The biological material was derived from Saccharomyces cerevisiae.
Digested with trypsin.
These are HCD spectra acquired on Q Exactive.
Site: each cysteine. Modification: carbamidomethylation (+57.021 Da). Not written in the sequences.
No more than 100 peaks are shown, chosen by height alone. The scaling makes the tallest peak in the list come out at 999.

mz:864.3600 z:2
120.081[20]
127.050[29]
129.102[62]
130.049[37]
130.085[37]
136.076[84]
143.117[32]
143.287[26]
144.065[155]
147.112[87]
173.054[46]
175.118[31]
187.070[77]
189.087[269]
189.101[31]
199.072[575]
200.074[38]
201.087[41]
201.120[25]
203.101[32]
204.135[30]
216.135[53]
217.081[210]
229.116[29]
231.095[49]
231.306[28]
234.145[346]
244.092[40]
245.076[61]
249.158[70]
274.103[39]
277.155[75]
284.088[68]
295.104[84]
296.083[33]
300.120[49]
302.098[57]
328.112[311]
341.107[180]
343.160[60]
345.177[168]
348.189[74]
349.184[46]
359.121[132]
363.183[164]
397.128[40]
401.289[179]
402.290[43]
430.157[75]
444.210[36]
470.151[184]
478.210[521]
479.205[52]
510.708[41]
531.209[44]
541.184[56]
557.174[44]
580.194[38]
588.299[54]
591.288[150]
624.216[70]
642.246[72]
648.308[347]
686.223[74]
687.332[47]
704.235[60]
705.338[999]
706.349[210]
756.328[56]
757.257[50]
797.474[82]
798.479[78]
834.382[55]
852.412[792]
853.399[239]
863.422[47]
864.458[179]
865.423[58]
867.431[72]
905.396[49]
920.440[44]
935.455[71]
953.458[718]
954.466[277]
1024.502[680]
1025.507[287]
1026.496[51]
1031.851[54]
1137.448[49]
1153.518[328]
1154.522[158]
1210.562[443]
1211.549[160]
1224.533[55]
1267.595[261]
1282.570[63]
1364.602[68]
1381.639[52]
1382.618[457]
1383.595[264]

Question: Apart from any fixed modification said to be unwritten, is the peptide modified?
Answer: Yes, this peptide has deamidation on N4.

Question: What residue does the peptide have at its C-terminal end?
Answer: K = lysine.

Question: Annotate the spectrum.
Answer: 147.112 -> y1 +K, 234.145 -> y2 +S, 363.183 -> y3 +E, 478.210 -> y4 +D, 591.288 -> y5 +I, 648.308 -> y6 +G, 705.338 -> y7 +G, 852.412 -> y8 +F, 953.458 -> y9 +T, 1024.502 -> y10 +A, 1153.518 -> y11 +E, 1210.562 -> y12 +G, 1267.595 -> y13 +G, 1382.618 -> y14 +N[+0.9840], 756.328 -> y15(2+) +E, 217.081 -> b2 +DT, 704.235 -> b7, 1137.448 -> b12, 129.102 -> y1-H2O, 130.085 -> y1-NH3, 216.135 -> y2-H2O, 345.177 -> y3-H2O, 687.332 -> y7-H2O, 834.382 -> y8-H2O, 935.455 -> y9-H2O, 1364.602 -> y14-H2O, 199.072 -> b2-H2O, 328.112 -> b3-H2O, 557.174 -> b6-H2O, 686.223 -> b7-H2O, 757.257 -> b8-H2O, 189.087 -> a2, 173.054 -> int N[+0.9840]G, 187.070 -> int GE, 201.087 -> int EA, 203.101 -> int TE-CO, 231.095 -> int TE, 244.092 -> int GGE, 245.076 -> int EN[+0.9840], 284.088 -> int EN[+0.9840]G-H2O, 302.098 -> int EN[+0.9840]G, 343.160 -> int GGID, 359.121 -> int EN[+0.9840]GG, 120.081 -> imm F, 200.074 -> b2-H2O+i, 954.466 -> y9+i, 1025.507 -> y10+i, 1154.522 -> y11+i

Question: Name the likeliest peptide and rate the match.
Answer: DTEN[+0.9840]GGEATFGGIDESK
Confidence: 0.99

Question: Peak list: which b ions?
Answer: b2, b7 and b12.

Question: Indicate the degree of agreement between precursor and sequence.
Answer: The computed m/z is 864.3658; the error is therefore -6.7 ppm.

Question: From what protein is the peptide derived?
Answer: Saccharopepsin (PEP4, P07267), residues 238 to 254.

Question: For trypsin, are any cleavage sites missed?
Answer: No, none.